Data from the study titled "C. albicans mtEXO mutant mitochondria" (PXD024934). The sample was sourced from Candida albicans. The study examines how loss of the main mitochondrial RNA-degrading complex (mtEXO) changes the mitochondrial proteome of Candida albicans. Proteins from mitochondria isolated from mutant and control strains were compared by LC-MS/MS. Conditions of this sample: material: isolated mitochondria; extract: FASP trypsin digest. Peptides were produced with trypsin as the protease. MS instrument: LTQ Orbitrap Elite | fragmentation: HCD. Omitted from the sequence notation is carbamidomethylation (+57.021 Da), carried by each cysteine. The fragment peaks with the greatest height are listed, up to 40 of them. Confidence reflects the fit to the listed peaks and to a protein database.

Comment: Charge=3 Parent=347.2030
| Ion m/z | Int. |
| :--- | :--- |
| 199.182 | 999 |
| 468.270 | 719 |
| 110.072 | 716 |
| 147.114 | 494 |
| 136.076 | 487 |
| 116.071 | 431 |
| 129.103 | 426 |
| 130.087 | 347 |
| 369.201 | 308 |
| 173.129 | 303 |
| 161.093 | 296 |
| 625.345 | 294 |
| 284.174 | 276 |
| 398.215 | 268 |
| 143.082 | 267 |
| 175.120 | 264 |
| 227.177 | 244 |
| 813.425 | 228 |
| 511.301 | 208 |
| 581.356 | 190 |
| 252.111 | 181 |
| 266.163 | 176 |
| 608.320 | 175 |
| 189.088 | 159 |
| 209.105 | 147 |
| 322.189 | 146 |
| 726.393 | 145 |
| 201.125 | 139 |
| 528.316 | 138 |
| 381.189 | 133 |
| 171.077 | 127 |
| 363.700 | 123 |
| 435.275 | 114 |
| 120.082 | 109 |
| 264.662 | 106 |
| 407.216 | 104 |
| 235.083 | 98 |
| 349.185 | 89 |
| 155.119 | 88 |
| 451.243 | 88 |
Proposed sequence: LLSTNLNHK
Match confidence: 0.99
Modified residues: none | Precursor mass error: +4.8 ppm | Intensity explained: 63% | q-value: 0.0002 | Protein's organism: Candida albicans | Order not shown by the fragments: none
Fragment annotation: 110.072 imm. H | 129.103 y1-H2O | 130.087 y1-NH3 | 147.114 y1 | 161.093 internal ST-CO | 171.077 internal ST-H2O | 173.129 internal LS-CO | 189.088 internal ST | 199.182 a2 | 201.125 internal LS | 227.177 b2 | 252.111 internal NH | 266.163 y2-H2O | 284.174 y2 | 363.700 y6(2+) | 381.189 y3-NH3 | 398.215 y3 | 407.216 y7(2+) | 511.301 y4 | 608.320 y5-NH3 | 625.345 y5 | 726.393 y6 | 813.425 y7